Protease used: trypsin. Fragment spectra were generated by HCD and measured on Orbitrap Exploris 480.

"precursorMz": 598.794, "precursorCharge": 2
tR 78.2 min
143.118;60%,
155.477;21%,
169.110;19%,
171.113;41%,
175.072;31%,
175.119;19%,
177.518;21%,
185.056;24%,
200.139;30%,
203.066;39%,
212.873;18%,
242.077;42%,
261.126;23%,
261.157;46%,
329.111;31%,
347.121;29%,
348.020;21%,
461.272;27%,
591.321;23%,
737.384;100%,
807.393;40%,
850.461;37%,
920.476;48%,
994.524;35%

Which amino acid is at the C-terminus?
Lysine, written K.

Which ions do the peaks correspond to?
175.072  a2
185.056  b2-H2O
203.066  b2
242.077  b3-H2O
261.157  y2
329.111  b4-H2O
347.121  b4
461.272  y4
737.384  y6
850.461  y7
920.476  y8-NH3
994.524  y9

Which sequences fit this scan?
1. DSGSIFESINK (prob. 0.99)

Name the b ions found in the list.
b2 and b4.

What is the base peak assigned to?
It is y6 at m/z 737.384: the last 6 residues (FESINK), charge 1+.